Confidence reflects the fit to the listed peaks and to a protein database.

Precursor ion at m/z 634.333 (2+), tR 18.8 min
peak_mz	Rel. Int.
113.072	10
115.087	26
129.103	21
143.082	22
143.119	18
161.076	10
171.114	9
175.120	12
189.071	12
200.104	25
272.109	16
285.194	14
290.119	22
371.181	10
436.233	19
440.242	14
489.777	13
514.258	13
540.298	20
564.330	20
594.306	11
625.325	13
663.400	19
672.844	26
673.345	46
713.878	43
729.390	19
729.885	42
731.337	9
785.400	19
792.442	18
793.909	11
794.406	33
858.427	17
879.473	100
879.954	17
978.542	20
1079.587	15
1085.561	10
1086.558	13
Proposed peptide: GMTVSEVKGFGR - 99%
PTMs: none
Calculated mass: 1266.6391 Da
Matched intensity: 44%
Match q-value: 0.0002
Protein match: Transcriptional regulator (C3Y92_04560, A0A4V0YQJ8)
Position in protein: 27-38
Measured neutral mass: 1266.651 Da
Residues the ladder does not order: G1-M2, G9-G11
Annotation: 161.076 a2, 175.120 y1, 189.071 b2, 272.109 b3-H2O, 285.194 int VKG, 290.119 b3, 371.181 b4-H2O, 436.233 y4, 440.242 y8(2+), 489.777 y9(2+), 540.298 y10(2+), 564.330 y5, 625.325 prec-H2O(2+), 663.400 y6, 792.442 y7, 879.473 y8, 978.542 y9, 1079.587 y10
Probable co-eluting peptide: AAGLELGTTGGIKTDAHMR [z=3] - 143.082 b2, 200.104 b3, 514.258 y4, 858.427 y7, 1085.561 y10

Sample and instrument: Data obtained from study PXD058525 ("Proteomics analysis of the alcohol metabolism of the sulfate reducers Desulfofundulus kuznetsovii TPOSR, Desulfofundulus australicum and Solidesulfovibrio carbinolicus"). Recorded for this sample: material: cells; genotype: wild type; treatment: electron donor: ethanol; dose: 20 mM; medium: sulfate basal medium with cobalt and vitamin B12; time: mid-exponential phase. Digestion protease: trypsin. Spectra from Orbitrap Exploris 480, fragmentation method HCD.